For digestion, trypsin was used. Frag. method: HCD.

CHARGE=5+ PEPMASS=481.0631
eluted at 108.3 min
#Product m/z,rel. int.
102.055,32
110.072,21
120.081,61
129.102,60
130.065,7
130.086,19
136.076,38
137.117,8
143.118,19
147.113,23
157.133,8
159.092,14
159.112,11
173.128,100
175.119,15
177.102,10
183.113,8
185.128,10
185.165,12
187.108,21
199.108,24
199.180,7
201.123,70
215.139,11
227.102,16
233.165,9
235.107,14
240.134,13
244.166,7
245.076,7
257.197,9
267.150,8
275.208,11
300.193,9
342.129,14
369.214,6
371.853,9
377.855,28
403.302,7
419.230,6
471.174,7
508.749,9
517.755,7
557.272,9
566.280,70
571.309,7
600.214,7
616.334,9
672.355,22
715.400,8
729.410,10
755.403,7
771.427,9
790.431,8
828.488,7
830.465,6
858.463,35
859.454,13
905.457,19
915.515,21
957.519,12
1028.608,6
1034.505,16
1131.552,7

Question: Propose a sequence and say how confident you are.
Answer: TLVSVTKEGLELPEDEEEKKK
Match probability: 0.99

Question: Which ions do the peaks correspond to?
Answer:
  102.06 immonium E
  129.10 y1-H2O+
  130.09 y1-NH3+
  147.11 y1+
  215.14 b2+
  257.20 y2-H2O+
  275.21 y2+
  300.19 LVS internal
  342.13 PED internal
  377.86 y9+++
  403.30 y3+
  471.17 PEDE internal
  508.75 y8-H2O++
  517.76 y8++
  557.27 y9-H2O++
  566.28 y9++
  600.21 PEDEE internal
  790.43 y6+
  905.46 y7+
  915.52 b9+
  1028.61 b10+
  1034.51 y8+
  1131.55 y9+

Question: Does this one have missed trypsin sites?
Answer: Missed cleavages: 3; C-terminal to K7, K19 and K20.

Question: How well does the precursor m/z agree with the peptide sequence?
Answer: By calculation the m/z is 481.0600, which means an error of +6.5 ppm.